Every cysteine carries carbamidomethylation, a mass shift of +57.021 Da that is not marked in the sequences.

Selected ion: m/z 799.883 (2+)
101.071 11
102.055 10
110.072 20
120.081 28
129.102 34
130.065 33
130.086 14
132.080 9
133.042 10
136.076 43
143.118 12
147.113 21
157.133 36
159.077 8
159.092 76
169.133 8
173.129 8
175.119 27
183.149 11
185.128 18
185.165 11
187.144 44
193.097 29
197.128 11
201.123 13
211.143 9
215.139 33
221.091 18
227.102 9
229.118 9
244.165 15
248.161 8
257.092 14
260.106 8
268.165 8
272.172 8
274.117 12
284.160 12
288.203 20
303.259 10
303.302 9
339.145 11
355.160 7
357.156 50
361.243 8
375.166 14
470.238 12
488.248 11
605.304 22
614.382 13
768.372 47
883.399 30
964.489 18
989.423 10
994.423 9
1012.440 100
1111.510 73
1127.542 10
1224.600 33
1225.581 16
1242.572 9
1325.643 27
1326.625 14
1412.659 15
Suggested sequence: WSTLVEDYGMELR
Match probability: 0.99
PTMs: none; Molecular formula: C71H107N17O23S; Share of listed intensity explained: 60%; Bond coverage: 10 of 12; Taxon: Homo sapiens; Observed mass: 1597.751 Da; Residues the ladder does not order: G9-E11
Interpreted peaks: 102.06 (imm E); 136.08 (imm Y); 159.09 (imm W); 175.12 (y1); 187.14 (int. TL-CO); 193.10 (int. YG-CO); 197.13 (int. TL-H2O); 201.12 (int. VE-CO); 215.14 (int. TL); 221.09 (int. YG); 229.12 (int. VE); 274.12 (b2); 288.20 (y2); 357.16 (b3-H2O); 375.17 (b3); 470.24 (b4-H2O); 488.25 (b4); 605.30 (y5); 768.37 (y6); 883.40 (y7); 994.42 (y8-H2O); 1012.44 (y8); 1111.51 (y9); 1224.60 (y10); 1325.64 (y11); 1412.66 (y12)

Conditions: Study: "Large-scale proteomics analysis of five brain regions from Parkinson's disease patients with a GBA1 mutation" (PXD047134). The sample comes from Homo sapiens. Conditions of this sample: material: brain tissue; clinical group: idiopathic Parkinson's disease. The protease here was trypsin. These are HCD spectra acquired on Q Exactive HF.